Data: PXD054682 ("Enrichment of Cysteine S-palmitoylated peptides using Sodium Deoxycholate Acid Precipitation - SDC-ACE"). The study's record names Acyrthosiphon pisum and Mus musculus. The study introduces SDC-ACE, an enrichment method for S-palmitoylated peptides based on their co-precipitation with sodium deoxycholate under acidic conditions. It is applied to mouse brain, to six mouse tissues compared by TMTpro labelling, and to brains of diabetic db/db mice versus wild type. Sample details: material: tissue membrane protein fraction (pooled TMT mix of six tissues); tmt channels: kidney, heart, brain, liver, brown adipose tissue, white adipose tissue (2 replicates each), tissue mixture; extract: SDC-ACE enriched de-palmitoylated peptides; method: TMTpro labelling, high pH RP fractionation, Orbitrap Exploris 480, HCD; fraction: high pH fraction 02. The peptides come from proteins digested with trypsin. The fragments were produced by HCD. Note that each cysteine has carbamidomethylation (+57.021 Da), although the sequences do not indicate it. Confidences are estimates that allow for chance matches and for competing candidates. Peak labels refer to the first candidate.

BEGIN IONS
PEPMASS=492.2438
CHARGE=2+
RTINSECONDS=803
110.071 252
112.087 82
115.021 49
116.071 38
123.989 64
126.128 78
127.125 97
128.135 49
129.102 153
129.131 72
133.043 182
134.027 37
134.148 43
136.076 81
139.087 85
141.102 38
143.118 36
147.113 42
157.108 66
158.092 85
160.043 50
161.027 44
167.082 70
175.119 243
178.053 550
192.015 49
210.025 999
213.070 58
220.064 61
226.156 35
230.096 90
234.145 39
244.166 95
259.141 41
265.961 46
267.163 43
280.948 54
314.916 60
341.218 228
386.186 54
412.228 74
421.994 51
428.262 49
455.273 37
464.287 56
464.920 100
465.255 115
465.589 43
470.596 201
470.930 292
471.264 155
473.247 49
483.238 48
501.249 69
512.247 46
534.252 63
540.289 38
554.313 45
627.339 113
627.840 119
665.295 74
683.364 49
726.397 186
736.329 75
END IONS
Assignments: y1+ +K (147.113) | y2+ +P (244.166) | y3+ +P (341.218) | y4+ +C (501.249) | y6+ +PK (726.397) | y7++ +P (412.228) | b4+ (483.238) | y1-H2O+ (129.102) | y2-H2O+ (226.156) | a1+ (133.043) | a2+ (230.096)
Best match: CPPKCPPK, 99%
PTMs: only the fixed ones
Chemical formula: C42H70N12O11S2
Mass error: +0.2 ppm
Stretches of unproven order: P3-K4